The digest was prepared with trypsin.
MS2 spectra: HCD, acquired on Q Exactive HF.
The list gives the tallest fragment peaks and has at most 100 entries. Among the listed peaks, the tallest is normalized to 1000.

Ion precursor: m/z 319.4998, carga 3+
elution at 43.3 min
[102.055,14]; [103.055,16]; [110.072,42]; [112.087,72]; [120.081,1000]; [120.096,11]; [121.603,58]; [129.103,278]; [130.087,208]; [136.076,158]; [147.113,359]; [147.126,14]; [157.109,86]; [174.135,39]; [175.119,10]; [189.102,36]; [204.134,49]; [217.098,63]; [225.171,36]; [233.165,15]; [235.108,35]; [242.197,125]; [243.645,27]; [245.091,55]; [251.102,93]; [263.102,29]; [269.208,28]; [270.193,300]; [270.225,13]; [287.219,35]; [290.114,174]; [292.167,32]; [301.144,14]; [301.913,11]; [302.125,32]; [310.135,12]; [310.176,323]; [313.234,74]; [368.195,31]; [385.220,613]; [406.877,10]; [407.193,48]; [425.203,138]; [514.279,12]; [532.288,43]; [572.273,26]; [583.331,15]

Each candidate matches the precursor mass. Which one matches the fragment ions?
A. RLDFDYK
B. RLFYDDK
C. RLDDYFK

A, RLDFDYK.

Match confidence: firm
Peak annotations:
| m/z | ion |
|---|---|
| 147.113 | y1 +K |
| 310.176 | y2 +Y |
| 425.203 | y3 +D |
| 572.273 | y4 +F |
| 270.193 | b2 +RL |
| 385.220 | b3 +D |
| 532.288 | b4 +F |
| 129.103 | y1-H2O |
| 130.087 | y1-NH3 |
| 292.167 | y2-H2O |
| 407.193 | y3-H2O |
| 368.195 | b3-NH3 |
| 514.279 | b4-H2O |
| 242.197 | a2 |
| 235.108 | internal DF-CO |
| 263.102 | internal DF |
| 112.087 | imm(R-NH3) |
| 120.081 | imm(F) |
| 136.076 | imm(Y) |